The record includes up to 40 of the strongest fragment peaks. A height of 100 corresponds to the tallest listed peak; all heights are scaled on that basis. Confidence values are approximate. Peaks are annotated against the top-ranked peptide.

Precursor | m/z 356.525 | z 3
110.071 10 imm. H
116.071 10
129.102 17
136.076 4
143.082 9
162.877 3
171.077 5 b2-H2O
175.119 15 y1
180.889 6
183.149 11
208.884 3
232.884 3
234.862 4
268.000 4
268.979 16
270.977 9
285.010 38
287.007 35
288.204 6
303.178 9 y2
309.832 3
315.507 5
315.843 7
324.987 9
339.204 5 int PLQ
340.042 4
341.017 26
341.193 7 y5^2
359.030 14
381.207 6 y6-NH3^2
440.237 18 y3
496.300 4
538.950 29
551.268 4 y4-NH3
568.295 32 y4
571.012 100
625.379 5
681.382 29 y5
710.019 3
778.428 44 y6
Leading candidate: STTPLQHQR
Conf.: 0.99
PTMs: none; Calculated monoisotopic mass: 1066.5520 Da; Share of listed intensity explained: 32%; Bond coverage: 6 of 8; Protein match: Mis18-binding protein 1 (MIS18BP1, Q6P0N0); Protein positions: 991-999; Taxon: Homo sapiens

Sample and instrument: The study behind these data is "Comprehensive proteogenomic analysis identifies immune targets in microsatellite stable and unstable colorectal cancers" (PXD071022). Organism of origin: Homo sapiens. Experimental condition: material: primary tumor tissue (colon); clinical group: colorectal adenocarcinoma; extract: HLA class I peptides (W6/32 immunoprecipitation). Measurement was carried out with no protease digestion. Instrument used: Orbitrap Ascend.